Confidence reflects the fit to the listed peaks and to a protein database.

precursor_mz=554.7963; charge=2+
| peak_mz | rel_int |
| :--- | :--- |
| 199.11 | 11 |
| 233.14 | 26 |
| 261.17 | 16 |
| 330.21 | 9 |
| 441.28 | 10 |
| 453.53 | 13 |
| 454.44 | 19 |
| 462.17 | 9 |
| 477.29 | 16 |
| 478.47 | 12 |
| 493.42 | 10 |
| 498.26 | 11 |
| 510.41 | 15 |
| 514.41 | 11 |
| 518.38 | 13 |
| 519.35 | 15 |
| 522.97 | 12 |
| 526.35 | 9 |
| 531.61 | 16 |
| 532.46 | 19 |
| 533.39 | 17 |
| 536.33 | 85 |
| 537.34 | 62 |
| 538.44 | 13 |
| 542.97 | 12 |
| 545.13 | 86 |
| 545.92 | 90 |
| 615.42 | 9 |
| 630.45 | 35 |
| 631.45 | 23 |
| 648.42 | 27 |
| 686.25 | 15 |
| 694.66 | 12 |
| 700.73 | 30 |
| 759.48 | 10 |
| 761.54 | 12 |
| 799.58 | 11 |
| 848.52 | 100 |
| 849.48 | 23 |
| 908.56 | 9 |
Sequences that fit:
1) FISLGEVSEK (prob. 0.99)
Modified residues: none; Chemical formula: C50H81N11O17; Intensity explained: 33%; Backbone bonds with an ion: 4 of 9; From protein: Large ribosomal subunit protein uL13 (rpl13, A0A6C0UWE4); Neutral mass: 1107.578 Da; Residues the ladder does not order: F1-I2, E6-K10
Marked peaks:
- y6, 648.42
- y7, 761.54
- y8, 848.52
- b2, 261.17
- b5, 518.38
- b3-18, 330.21
- a2, 233.14
- parent-18^2+, 545.92
- y8 isotope, 849.48

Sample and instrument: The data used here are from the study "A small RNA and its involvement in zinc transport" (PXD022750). The sample derives from Haloferax volcanii. Proteins were subjected to digestion with trypsin. Spectra were recorded on LTQ Orbitrap Velos using CID fragmentation. Fragment tolerance: 0.5 m/z.